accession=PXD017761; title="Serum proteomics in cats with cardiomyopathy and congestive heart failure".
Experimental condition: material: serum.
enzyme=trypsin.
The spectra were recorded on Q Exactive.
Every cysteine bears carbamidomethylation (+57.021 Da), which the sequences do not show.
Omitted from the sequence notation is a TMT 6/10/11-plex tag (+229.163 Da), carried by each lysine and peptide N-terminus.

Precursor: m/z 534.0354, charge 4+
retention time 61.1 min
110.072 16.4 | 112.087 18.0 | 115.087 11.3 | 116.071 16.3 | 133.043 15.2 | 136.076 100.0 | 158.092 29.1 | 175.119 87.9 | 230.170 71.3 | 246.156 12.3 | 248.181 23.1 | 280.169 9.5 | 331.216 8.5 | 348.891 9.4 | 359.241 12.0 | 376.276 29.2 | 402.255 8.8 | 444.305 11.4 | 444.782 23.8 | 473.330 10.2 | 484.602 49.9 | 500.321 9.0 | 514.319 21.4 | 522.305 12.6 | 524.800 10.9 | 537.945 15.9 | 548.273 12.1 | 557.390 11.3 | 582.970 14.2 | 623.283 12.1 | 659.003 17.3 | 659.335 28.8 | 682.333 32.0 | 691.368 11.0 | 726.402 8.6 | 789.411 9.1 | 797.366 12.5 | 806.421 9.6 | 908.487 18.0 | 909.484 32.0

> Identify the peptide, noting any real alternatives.
KSVDRYEDCYLAR
Reliability: 99%

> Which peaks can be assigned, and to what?
175.119 [y(1)]; 246.156 [y(2)]; 359.241 [y(3)]; 522.305 [y(4)]; 682.333 [y(5)]; 797.366 [y(6)]; 623.283 [y(9)²⁺]; 444.782 [b(4)²⁺]; 348.891 [b(5)³⁺]; 726.402 [b(8)²⁺]; 484.602 [b(8)³⁺]; 806.421 [b(9)²⁺]; 537.945 [b(9)³⁺]; 158.092 [y(1)-NH3]; 514.319 [b(5)-NH3²⁺]; 112.087 [imm. R-NH3]; 133.043 [imm. C(cam)]; 136.076 [imm. Y]; 230.170 [intact tag]

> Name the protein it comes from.
Serotransferrin (TF, A0ABI7XZV6), residues 257 to 269.

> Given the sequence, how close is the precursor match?
Error +1.6 ppm vs. calculated m/z 534.0345.

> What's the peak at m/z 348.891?
The peak at m/z 348.891 belongs to b(5)³⁺, i.e. the first 5 residues (KSVDR), charge 3+.

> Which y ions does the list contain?
y1, y2, y3, y4, y5, y6 and y9.